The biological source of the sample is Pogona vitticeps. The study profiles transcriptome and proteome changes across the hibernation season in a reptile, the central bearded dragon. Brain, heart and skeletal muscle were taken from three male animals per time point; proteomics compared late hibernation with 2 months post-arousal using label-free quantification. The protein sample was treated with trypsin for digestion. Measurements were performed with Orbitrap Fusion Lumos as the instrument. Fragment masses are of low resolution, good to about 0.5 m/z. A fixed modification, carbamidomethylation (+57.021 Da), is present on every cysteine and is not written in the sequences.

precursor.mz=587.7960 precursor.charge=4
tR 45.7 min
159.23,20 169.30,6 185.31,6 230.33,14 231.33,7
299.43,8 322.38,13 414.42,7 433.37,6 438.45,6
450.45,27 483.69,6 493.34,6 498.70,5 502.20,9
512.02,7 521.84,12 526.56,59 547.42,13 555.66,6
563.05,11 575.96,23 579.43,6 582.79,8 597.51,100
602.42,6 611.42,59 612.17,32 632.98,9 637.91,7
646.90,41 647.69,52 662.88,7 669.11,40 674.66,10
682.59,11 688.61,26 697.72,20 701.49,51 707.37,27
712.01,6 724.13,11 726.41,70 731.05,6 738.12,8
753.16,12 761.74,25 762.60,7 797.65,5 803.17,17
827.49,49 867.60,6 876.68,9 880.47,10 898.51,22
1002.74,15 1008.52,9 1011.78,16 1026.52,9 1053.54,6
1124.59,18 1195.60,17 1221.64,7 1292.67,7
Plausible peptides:
  SAAPPGADKKAEAGAGAATEFQFR (prob. 90%)
Modified residues: none; Calculated mass: 2347.1557 Da; Precursor mass error: -0.3 ppm; Explained intensity: 39%; Bond coverage: 9 of 23; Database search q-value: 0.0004; Source protein: Small ribosomal subunit protein eS10 (RPS10, A0A6J0TT25)
Marked peaks:
y2: 322.38
y3: 450.45
y4: 597.51
y6: 827.49
y6 2+: 414.42
y7: 898.51
y9: 1026.52
y20 2+: 1011.78
y21 3+: 707.37
y22 3+: 731.05
b2: 159.23
b3: 230.33
b18 2+: 761.74
b20 2+: 876.68
y3-NH3: 433.37
y4-H2O: 579.43
y7-H2O: 880.47
y9-H2O: 1008.52
y20-H2O 2+: 1002.74
b19-H2O 2+: 803.17
b20-H2O 2+: 867.60
y13-H2O 2+ or y20-H2O 3+: 669.11